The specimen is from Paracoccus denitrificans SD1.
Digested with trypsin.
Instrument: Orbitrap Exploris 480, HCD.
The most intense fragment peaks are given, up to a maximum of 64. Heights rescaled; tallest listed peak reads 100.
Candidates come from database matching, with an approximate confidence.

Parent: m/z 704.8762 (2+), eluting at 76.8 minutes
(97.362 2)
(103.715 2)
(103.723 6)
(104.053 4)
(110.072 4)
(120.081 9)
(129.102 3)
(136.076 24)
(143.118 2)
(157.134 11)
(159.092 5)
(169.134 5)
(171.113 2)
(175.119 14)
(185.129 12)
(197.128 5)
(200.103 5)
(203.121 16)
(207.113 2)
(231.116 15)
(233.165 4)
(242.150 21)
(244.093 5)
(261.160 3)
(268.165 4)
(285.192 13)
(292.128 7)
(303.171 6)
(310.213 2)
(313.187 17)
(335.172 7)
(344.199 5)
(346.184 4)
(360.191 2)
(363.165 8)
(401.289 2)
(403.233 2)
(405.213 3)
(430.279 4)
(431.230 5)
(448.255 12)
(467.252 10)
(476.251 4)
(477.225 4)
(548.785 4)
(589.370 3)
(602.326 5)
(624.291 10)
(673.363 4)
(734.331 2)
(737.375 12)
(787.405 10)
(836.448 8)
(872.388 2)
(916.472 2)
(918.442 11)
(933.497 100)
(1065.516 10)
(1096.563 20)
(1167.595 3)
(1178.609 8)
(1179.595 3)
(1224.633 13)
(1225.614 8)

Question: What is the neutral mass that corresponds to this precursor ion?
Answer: Mass (neutral) 1407.738 Da, computed as (m/z − 1.00728) × 2.

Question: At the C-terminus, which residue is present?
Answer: Arginine [R].

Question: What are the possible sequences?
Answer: LAGAYPVLFMGNR (0.99)

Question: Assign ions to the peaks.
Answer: 104.053 (imm. M), 120.081 (imm. F), 136.076 (imm. Y), 157.134 (a2+), 169.134 (int PV-CO), 175.119 (y1+), 185.129 (b2+), 197.128 (int PV), 200.103 (int AGA), 233.165 (int LF-CO), 242.150 (b3+), 261.160 (int LF), 285.192 (a4+), 292.128 (int GAY), 310.213 (int PVL), 313.187 (b4+), 346.184 (y3+), 360.191 (int YPV), 363.165 (int AGAY), 431.230 (int AYPV), 448.255 (a5+), 467.252 (y8++), 476.251 (b5+), 477.225 (y4+), 548.785 (y9++), 624.291 (y5+), 737.375 (y6+), 836.448 (y7+), 916.472 (y8-NH3+), 933.497 (y8+), 1096.563 (y9+), 1167.595 (y10+)

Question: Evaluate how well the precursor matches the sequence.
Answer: Error in ppm: +3.2 (calculated m/z 704.8739).

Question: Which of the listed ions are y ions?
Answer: y1, y3, y4, y5, y6, y7, y8, y9 and y10.

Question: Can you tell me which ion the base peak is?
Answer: m/z 933.497: y8+, the last 8 residues (PVLFMGNR), charge 1+.